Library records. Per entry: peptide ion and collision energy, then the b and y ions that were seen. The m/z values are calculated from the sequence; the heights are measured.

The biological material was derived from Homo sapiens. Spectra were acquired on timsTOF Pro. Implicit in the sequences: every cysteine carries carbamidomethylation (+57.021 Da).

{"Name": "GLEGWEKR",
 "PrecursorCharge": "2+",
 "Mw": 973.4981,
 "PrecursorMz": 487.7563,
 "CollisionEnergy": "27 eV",
 "masses": [804.400,800.394,675.357,618.336,432.257,303.214],
 "heights": [69,51,100,81,50,74],
 "ann": ["y6","b7","y5","y4","y3","y2"]}

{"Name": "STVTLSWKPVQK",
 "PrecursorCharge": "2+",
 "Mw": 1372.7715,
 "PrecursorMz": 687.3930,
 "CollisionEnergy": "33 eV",
 "masses": [1286.747,1227.673,1185.699,1099.615,1086.631,985.583,903.493,872.499,785.467,775.398,599.388,589.319,502.287,471.293,389.203,374.240,288.155],
 "heights": [48,26,23,8,44,53,19,88,57,37,100,38,55,84,89,29,39],
 "ann": ["y11","b11","y10","b10","y9","y8","b8","y7","y6","b7","y5","b6","b5","y4","b4","y3","b3"]}

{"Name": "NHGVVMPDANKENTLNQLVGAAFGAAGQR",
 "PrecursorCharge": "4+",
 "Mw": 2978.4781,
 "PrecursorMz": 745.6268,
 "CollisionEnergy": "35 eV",
 "masses": [1163.563,1117.611,1035.468,1004.527,988.486,931.944,921.425,905.459,850.388,810.894,777.400,754.352,736.902,735.361,706.363,703.828,638.308,559.309,559.295,507.267,502.273,461.216,453.233,431.236,408.199,360.199,353.685,309.131,252.109],
 "heights": [53,48,18,68,9,25,45,44,30,57,38,25,56,36,100,26,52,38,87,62,20,56,51,17,74,45,31,63,24],
 "ann": ["b11","y12","b10","y11","b18++","b17++","b9","y10","b8","b15++","y8","b14++","y15++","b7","y7","b13++","b6","y12++","y6","b5","y5","b9++","y10++","y4","b4","y3","y7++","b3","b2"]}

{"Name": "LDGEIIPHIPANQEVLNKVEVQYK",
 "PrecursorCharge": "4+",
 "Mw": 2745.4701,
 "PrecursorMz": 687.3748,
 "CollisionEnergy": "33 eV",
 "masses": [1398.738,1120.636,1105.594,1053.571,1007.552,1005.044,936.515,893.509,879.973,875.462,795.928,765.414,666.346,641.350,610.356,537.303,528.266,504.280,438.235,415.182,310.176,286.140],
 "heights": [15,19,78,81,35,26,41,32,34,66,72,46,46,51,59,40,44,74,79,100,41,28],
 "ann": ["b13","y9","b20++","y18++","y8","y17++","y16++","y7","y15++","b8","y13++","y6","y5","b6","y10++","y4","b5","y8++","y3","b4","y2","b3"]}

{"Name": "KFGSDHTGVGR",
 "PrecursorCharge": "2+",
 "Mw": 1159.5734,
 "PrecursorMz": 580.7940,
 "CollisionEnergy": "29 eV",
 "masses": [1032.486,885.417,828.396,741.364,672.310,626.337,489.278,388.230,232.140],
 "heights": [64,55,56,63,88,32,72,57,100],
 "ann": ["y10","y9","y8","y7","b6","y6","y5","y4","y2"]}

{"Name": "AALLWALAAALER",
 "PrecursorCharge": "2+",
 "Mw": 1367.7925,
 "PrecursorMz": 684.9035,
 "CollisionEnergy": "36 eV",
 "masses": [1226.726,1113.641,1000.557,952.561,881.524,814.478,810.487,743.441,739.450,630.357,626.366,559.320,555.329,488.283,417.246,369.250,304.162,256.166],
 "heights": [14,27,89,5,17,100,10,71,10,45,44,30,30,33,26,77,11,33],
 "ann": ["y11","y10","y9","b10","b9","y8","b8","y7","b7","y6","b6","y5","b5","y4","y3","b4","y2","b3"]}